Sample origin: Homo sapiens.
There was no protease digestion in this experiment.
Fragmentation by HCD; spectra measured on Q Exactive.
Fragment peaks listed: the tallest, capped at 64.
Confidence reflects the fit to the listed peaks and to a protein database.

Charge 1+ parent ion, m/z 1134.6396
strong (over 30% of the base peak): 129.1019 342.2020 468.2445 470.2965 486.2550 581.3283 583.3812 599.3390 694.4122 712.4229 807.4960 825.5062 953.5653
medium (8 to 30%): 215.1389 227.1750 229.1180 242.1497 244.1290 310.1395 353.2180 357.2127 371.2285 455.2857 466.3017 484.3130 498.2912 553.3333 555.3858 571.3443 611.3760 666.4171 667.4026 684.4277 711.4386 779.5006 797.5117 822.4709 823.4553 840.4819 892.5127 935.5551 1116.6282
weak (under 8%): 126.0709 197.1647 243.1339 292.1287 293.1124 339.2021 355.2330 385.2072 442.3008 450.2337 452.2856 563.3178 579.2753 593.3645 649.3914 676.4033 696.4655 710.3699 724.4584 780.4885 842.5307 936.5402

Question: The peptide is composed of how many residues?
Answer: 9 residues.

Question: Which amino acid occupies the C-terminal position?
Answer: Y (tyrosine).

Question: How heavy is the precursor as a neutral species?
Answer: Taking the proton mass 1.00728 off the m/z and then multiplying by 1 gives 1133.632 Da.

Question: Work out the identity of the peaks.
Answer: 310.1395 y(2); 649.3914 y(5); 892.5127 y(7); 243.1339 b(2); 371.2285 b(3); 486.2550 b(4); 599.3390 b(5); 712.4229 b(6); 825.5062 b(7); 953.5653 b(8); 292.1287 y(2)-H2O; 468.2445 b(4)-H2O; 581.3283 b(5)-H2O; 694.4122 b(6)-H2O; 807.4960 b(7)-H2O; 935.5551 b(8)-H2O; 936.5402 b(8)-NH3; 215.1389 a(2); 571.3443 a(5); 684.4277 a(6); 797.5117 a(7); 1116.6282 p-H2O; 227.1750 IL internal; 229.1180 DI internal; 242.1497 IQ internal; 244.1290 KD internal; 342.2020 DIL internal; 355.2330 LIQ internal; 357.2127 IKD internal; 455.2857 DILI internal; 470.2965 IKDI internal

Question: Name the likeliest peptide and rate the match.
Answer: EIKDILIQY
Reliability: firm, 99%

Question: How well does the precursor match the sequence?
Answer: We calculate m/z 1134.6405, so the error is -0.8 ppm.

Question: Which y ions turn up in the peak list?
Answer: y2, y5 and y7.

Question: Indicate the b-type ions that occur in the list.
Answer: b2, b3, b4, b5, b6, b7 and b8.